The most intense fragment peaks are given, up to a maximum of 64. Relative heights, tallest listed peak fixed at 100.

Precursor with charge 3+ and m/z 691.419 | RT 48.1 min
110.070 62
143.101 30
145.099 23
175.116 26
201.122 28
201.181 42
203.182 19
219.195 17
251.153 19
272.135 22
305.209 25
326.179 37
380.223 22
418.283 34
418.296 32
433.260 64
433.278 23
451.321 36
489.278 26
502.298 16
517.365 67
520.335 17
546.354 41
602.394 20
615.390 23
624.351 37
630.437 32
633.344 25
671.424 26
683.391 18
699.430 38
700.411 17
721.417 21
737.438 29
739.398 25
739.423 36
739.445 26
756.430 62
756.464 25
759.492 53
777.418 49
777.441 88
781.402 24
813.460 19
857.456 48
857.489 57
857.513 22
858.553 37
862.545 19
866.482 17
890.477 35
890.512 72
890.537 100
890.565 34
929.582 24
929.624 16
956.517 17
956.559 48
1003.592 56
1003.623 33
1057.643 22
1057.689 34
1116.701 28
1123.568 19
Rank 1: [iTRAQ8plex]-QLSSGLLLVTGPLSLNR [confident, 99%]
Mods: an iTRAQ 8-plex tag on the N-terminus; Chemical formula: C85[13C]7H162N25[15N]O27; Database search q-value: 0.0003; From protein: 60S ribosomal protein L6 (A0ABI7Y2M1)
Ion assignments: 175.116 y1, 272.135 y2-NH3, 433.278 b1, 489.278 y4, 546.354 b2, 615.390 b3-H2O, 699.430 y6, 739.398 y7-NH3, 756.430 y7, 777.441 b5, 857.489 y8, 890.537 b6, 956.559 y9, 1003.623 b7, 1116.701 b8

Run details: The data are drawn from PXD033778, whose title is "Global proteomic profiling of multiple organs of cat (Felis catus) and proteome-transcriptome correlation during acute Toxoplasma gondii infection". The sample was obtained from Felis catus. Experimental condition: time: 7 days post-infection. The proteins had been digested by trypsin. Data acquired on TripleTOF 5600.